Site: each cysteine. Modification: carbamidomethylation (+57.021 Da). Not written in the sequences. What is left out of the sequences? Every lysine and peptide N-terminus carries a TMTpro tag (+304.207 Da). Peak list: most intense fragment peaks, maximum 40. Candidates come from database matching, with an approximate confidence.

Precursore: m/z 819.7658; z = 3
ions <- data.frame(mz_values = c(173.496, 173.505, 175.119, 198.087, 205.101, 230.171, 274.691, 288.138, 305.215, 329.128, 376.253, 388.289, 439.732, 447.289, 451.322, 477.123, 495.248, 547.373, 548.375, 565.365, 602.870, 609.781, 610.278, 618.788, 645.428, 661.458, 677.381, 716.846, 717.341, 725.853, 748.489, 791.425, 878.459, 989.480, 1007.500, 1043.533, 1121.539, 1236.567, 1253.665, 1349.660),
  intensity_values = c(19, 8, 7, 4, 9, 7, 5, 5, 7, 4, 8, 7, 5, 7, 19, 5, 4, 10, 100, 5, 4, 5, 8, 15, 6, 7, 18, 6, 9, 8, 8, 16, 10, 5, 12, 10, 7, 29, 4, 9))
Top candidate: AATENSENDITMQSLPK (prob. 0.99)
Mods: only the fixed ones; Molecular formula: C91[13C]14H175N23[15N]4O37S; Precursor error: +1.7 ppm; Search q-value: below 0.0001; Species: Mus musculus
Assignments: y1 = 451.322 | y2 = 548.375 | y2 2+ = 274.691 | y3 = 661.458 | y4 = 748.489 | b1 = 376.253 | b2 = 447.289 | b4 = 677.381 | b5 = 791.425 | b6 = 878.459 | b7 = 1007.500 | b8 = 1121.539 | b9 = 1236.567 | b10 = 1349.660 | cleaved tag = 305.215

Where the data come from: Organism: Mus musculus. Proteolysis: trypsin. Instrument: Orbitrap Fusion, HCD.